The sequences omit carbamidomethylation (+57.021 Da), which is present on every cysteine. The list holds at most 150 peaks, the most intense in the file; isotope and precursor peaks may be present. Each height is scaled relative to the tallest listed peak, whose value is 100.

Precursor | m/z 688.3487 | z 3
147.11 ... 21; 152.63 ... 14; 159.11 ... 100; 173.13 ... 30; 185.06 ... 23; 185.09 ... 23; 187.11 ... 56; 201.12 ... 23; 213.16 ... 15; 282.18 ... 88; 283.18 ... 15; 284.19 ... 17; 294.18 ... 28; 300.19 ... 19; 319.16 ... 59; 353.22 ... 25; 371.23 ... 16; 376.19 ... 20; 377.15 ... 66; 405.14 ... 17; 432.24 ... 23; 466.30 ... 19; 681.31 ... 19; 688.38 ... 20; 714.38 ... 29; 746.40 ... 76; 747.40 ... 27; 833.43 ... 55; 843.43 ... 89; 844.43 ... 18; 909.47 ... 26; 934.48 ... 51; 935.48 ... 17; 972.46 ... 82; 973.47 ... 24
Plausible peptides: {"LSVLAVDPSSCTSGGSLLGDK": "probable, 90%"}
PTMs: only the fixed ones
Mass error: -0.5 ppm
Intensity explained: 60%
Species: Mus musculus
Order not shown by the fragments: L1-S2, L4-C11, G14-L17, G19-D20
Labelled peaks: y1 (147.11) | internal-SV-CO (159.11) | a2 (173.13) | internal-PS (185.09) | internal-SV (187.11) | b2 (201.12) | internal-VL (213.16) | b3-H2O (282.18) | b3-H2O M+1 (283.18) | internal-VLA (284.19) | b3 (300.19) | y3 (319.16) | internal-SVLA (371.23) | y4 (432.24) | b5-H2O (466.30) | y8 (746.40) | y8 M+1 (747.40) | y9 (833.43) | y10 (934.48) | y10 M+1 (935.48)

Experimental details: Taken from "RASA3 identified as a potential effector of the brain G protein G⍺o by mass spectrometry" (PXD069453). The specimen is from Mus musculus. Sample conditions: material: whole brain lysate immunoprecipitate; treatment: control IgG IP; extract: gel plug in-gel tryptic digest. Digestion protease: trypsin. Source instrument: Q Exactive Plus.